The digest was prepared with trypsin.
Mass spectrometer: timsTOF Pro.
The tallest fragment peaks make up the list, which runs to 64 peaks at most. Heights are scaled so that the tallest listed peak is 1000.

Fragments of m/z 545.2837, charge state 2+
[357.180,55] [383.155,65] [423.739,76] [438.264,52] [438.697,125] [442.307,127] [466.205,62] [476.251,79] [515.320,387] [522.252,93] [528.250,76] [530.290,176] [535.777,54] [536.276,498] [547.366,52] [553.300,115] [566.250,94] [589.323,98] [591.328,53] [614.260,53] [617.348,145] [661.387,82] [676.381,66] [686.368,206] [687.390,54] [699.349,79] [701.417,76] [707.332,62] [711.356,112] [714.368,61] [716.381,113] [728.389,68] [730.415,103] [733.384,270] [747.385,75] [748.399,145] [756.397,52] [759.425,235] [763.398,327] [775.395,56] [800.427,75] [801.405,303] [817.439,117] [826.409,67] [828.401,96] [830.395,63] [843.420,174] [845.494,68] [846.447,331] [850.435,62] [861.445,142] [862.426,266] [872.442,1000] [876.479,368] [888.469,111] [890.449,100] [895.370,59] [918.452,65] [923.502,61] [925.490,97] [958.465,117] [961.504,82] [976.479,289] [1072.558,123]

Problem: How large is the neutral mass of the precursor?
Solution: By the relation M = (m/z − 1.00728) × 2, M is 1088.553 Da.

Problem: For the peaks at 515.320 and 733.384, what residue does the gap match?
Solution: The gap equals 218.064 and corresponds to tryptophan (W) with dioxidation, which has a residue mass of 218.069.

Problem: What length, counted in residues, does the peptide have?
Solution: 9 residues in total.

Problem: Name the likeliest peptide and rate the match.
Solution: LDQW[+31.9898]GITPK
Chance of being right: 90%

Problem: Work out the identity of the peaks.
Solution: b3 (357.18) | y5 (515.32) | parent-H2O++ (536.28) | b5-H2O (614.26) | y6 (733.38) | b7-H2O (828.40) | y7-H2O (843.42) | y7 (861.45) | y8-H2O (958.47) | y8 (976.48)

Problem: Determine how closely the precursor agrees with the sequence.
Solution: Referenced to the computed m/z of 545.2824, the error is +2.4 ppm.